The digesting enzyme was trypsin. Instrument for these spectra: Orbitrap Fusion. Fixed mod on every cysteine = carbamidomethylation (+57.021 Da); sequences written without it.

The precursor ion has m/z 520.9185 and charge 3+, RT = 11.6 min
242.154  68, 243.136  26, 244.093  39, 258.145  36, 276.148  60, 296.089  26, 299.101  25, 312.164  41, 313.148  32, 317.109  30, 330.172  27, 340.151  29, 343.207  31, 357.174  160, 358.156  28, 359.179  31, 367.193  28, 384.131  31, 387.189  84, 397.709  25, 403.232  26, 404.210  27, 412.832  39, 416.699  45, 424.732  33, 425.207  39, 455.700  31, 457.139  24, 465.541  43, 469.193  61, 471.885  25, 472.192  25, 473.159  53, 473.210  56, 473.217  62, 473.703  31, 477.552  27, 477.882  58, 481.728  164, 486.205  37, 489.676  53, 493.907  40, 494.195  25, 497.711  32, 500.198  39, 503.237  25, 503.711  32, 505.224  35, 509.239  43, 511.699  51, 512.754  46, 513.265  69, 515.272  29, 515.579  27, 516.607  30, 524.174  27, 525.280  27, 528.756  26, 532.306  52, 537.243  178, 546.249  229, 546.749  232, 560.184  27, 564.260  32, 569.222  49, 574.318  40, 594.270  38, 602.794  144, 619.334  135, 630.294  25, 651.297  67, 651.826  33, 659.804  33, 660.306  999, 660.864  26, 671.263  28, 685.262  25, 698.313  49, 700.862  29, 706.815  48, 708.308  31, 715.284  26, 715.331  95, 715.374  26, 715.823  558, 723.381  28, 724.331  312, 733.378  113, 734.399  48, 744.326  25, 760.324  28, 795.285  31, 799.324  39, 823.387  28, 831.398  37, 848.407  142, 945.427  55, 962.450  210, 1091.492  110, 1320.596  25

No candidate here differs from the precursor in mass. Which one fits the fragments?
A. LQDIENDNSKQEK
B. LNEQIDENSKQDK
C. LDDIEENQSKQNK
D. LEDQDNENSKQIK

It is A, LQDIENDNSKQEK. b and y ion matches: 14 for A, 4 for B, 1 for C and 5 for D.

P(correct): 0.99
Annotated peaks: 244.093: int. QD | 258.145: y2-H2O | 317.109: int. DNS | 340.151: b3-NH3 | 357.174: b3 | 358.156: int. DIE | 367.193: y6 2+ | 387.189: y3-NH3 | 404.210: y3 | 473.159: int. ENDN | 473.217: y8-NH3 2+ | 481.728: y8 2+ | 515.272: y4-NH3 | 532.306: y4 | 537.243: y9-H2O 2+ | 546.249: y9 2+ | 546.749: y9 2+ isotope | 594.270: y10-NH3 2+ | 602.794: y10 2+ | 619.334: y5 | 651.297: y11-H2O 2+ | 660.306: y11 2+ | 715.331: y12-H2O 2+ | 715.374: y6-H2O | 715.823: y12-NH3 2+ | 724.331: y12 2+ | 733.378: y6 | 848.407: y7 | 945.427: y8-NH3 | 962.450: y8 | 1091.492: y9